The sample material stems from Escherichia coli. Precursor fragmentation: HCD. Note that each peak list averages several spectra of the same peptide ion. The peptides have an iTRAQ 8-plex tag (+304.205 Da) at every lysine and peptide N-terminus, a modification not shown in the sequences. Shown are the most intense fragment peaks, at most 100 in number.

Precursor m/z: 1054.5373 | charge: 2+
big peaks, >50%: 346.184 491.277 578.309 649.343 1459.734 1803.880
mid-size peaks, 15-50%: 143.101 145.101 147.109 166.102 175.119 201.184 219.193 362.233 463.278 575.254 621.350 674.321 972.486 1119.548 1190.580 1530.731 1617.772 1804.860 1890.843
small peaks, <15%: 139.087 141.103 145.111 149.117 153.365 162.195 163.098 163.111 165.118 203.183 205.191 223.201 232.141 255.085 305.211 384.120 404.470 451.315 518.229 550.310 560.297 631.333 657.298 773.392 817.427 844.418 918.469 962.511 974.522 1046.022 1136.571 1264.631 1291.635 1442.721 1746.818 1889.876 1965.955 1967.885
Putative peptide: GESAPATAFGAAVVGGDNGR 99%
Modified residues: only the fixed ones
Formula: C82[13C]7H142N27[15N]O31
Ions assigned:
- y1, 175.119
- y2, 232.141
- y3, 346.184
- y5, 518.229
- y6, 575.254
- y7, 674.321
- y8, 773.392
- y9, 844.418
- y11, 972.486
- y12, 1119.548
- y12(2+), 560.297
- y13, 1190.580
- y14, 1291.635
- y16, 1459.734
- y17, 1530.731
- y18, 1617.772
- y19, 1746.818
- b1, 362.233
- b2, 491.277
- b3, 578.309
- b4, 649.343
- b6, 817.427
- b7, 918.469
- b9, 1136.571
- b11, 1264.631
- y7-17, 657.298
- y16-17, 1442.721
- b4-18, 631.333
- a2, 463.278
- a3, 550.310
- a4, 621.350
- precursor-17(2+), 1046.022
- intact tag, 305.211